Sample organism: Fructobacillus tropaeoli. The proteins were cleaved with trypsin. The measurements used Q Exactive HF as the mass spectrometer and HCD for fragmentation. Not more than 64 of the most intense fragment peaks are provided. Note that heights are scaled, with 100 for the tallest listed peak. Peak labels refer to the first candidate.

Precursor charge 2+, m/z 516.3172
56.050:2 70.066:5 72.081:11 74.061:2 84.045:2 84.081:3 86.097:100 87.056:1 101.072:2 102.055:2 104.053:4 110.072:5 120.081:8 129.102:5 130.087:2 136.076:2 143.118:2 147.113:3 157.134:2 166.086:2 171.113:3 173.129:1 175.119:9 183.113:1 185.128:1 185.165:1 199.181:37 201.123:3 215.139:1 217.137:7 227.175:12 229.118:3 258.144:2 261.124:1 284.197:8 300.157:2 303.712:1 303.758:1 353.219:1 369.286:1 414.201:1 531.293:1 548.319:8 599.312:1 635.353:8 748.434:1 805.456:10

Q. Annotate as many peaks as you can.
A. 70.066 imm. P; 86.097 imm. L/I; 136.076 imm. Y; 143.118 internal LG-CO; 171.113 internal LG; 173.129 internal LS-CO; 175.119 y1; 183.113 internal LS-H2O; 199.181 a2; 201.123 internal LS; 227.175 b2; 258.144 internal GLS; 261.124 internal PY; 284.197 b3; 531.293 y4-NH3; 548.319 y4; 635.353 y5; 748.434 y6; 805.456 y7

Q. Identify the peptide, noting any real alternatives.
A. LLGLSPYIR (99%)

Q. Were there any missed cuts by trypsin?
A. No missed sites.

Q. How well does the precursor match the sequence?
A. Expected m/z 516.3160; deviation +2.3 ppm.